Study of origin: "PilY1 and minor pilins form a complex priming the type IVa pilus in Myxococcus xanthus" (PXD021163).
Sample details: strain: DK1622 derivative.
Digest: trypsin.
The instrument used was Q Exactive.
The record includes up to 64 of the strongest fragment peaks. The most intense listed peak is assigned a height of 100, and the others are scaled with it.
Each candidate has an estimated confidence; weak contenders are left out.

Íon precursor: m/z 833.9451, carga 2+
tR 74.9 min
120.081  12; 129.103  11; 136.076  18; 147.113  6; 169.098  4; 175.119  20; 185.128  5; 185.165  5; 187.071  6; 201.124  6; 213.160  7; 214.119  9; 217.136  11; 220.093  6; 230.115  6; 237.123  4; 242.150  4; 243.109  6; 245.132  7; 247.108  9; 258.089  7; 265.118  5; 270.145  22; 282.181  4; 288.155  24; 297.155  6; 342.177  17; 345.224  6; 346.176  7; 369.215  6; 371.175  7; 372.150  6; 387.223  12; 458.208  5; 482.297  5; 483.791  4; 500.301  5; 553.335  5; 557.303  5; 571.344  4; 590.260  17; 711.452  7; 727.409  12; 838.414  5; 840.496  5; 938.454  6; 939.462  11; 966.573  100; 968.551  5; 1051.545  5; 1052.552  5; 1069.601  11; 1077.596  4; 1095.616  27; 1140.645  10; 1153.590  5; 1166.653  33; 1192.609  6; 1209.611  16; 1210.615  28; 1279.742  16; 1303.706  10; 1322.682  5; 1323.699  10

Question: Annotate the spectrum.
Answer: 175.119 is y1 | 136.076 is Imm-Y | 727.409 is y7 | 1069.601 is y10 | 1303.706 is y12 | 1140.645 is y11 | 247.108 is b2-H2O | 346.176 is b3-H2O | 840.496 is y8 | 265.118 is b2 | 557.303 is y5 | 968.551 is y9 | 237.123 is a2

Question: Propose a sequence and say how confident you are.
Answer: YTVYATQLGLGLPDR
Posterior probability: 0.99
Likely also present: VNQIGTLTETFDAVR [z=2] - 214.119 is b2 | 342.177 is b3 | 345.224 is y3 | 938.454 is y8 | 1051.545 is y9 | 1209.611 is y11